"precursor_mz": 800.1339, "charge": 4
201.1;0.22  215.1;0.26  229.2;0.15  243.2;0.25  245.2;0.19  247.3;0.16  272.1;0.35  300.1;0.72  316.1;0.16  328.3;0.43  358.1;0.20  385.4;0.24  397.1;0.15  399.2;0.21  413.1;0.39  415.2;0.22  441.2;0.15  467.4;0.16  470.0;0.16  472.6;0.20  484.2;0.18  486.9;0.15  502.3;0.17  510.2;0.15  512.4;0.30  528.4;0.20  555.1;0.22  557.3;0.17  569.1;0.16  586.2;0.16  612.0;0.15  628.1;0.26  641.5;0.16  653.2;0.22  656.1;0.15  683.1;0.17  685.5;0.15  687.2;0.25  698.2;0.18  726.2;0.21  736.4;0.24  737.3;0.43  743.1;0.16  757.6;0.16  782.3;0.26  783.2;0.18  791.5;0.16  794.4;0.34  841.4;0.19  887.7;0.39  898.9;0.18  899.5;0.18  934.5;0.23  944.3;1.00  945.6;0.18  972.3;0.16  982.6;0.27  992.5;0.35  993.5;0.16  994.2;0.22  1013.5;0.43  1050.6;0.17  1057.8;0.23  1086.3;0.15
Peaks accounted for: 201.1 [y3++] | 215.1 [b2] | 272.1 [y2] | 300.1 [a3] | 328.3 [b3] | 628.1 [y5] | 726.2 [y6-NH3 or y12++] | 782.3 [y7-H2O] | 841.4 [y14++] | 898.9 [y15++] | 934.5 [y16++] | 1013.5 [b9] | 1057.8 [y18++]
First choice: TLLQVTLEDAMDADETFEMLMGDKVEPR
How sure: almost certain
Modified residues: none
Chemical formula: C136H221N33O49S3
Mass error: +2.7 ppm
Intensity explained: 26%
Bond coverage: 10 of 27
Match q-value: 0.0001
Observed mass: 3196.506 Da

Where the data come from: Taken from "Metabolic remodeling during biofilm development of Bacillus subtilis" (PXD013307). This sample is of Bacillus subtilis subsp. subtilis NCIB 3610 = ATCC 6051 = DSM 10 origin. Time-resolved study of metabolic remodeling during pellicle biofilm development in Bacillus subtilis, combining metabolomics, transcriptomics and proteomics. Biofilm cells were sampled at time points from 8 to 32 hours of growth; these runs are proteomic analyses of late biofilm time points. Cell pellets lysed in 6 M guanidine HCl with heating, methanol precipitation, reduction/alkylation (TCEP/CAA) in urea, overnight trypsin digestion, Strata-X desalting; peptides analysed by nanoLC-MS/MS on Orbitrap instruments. Sample conditions: strain: NCIB 3610; material: pellicle biofilm cells; time: 28 h. Digestion enzyme: trypsin. Method used for fragmentation: HCD. Fragments were measured at unit resolution, so match them within 0.5 m/z.